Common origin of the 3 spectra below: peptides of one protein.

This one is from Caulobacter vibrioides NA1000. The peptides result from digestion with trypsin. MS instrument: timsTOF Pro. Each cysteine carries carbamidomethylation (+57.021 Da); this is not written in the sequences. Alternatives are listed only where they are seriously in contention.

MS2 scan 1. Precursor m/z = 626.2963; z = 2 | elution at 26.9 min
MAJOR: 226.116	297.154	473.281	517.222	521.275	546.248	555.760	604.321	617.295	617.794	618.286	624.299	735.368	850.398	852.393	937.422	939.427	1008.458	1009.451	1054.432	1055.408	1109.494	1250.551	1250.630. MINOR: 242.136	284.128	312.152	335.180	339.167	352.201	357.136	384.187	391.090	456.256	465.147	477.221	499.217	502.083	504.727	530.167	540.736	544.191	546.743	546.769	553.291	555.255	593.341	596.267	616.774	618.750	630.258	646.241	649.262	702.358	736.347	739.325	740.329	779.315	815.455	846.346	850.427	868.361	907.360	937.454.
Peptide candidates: {"AATASDMMQVAR": "99%"}
Fragment assignments: 226.116 = b3-H2O; 297.154 = b4-H2O; 384.187 = b5-H2O; 456.256 = y4-NH3; 465.147 = SDMM internal; 473.281 = y4; 499.217 = b6-H2O; 504.727 = y9^2+; 517.222 = b6; 546.248 = y10-H2O^2+; 546.743 = y10-NH3^2+; 555.255 = y10^2+; 604.321 = y5; 617.295 = precursor-H2O^2+; 617.794 = precursor-H2O^2+ 13C; 630.258 = b7-H2O; 735.368 = y6; 779.315 = b8; 850.398 = y7; 907.360 = b9; 937.422 = y8; 1008.458 = y9; 1109.494 = y10

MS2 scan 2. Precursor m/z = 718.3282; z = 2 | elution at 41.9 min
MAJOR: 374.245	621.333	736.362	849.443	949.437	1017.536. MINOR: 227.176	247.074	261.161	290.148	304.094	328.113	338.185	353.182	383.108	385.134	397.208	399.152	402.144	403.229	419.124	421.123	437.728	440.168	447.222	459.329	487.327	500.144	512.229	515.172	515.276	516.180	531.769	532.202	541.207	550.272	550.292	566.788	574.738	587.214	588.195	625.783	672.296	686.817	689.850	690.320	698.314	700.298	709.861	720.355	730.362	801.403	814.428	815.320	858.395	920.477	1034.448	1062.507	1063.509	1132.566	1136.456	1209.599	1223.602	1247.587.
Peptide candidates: {"GMDDPALDAFLDR": "99%"}
Fragment assignments: 247.074 = MD internal; 261.161 = FL internal; 290.148 = y2; 304.094 = b3; 328.113 = DDP internal; 397.208 = DPAL internal; 399.152 = DDPA internal; 403.229 = y3; 419.124 = b4; 447.222 = LDAF internal; 516.180 = b5; 550.292 = y4; 566.788 = y10^2+; 587.214 = b6; 621.333 = y5; 700.298 = b7; 736.362 = y6; 815.320 = b8; 849.443 = y7; 920.477 = y8; 1017.536 = y9; 1132.566 = y10; 1247.587 = y11

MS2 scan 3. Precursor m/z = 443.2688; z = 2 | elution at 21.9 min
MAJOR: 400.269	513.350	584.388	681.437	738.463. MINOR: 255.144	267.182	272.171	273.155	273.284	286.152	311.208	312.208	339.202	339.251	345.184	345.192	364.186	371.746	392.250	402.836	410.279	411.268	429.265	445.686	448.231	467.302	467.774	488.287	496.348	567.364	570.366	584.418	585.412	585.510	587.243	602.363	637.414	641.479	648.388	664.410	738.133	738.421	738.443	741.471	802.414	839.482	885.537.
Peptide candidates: {"FGPALKPR": "99%"}
Fragment assignments: 255.144 = y2-NH3; 272.171 = y2; 339.202 = GPAL internal; 400.269 = y3; 410.279 = PALK internal; 513.350 = y4; 567.364 = y5-NH3; 584.388 = y5; 664.410 = y6-NH3; 681.437 = y6; 738.463 = y7

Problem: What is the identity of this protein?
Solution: DUF4350 domain-containing protein (CCNA_00600, A0A0H3C665).

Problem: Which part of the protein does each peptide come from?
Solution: FGPALKPR (297-304), GMDDPALDAFLDR (352-364), AATASDMMQVAR (384-395).

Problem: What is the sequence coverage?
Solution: 33 of 409 residues; coverage 8%.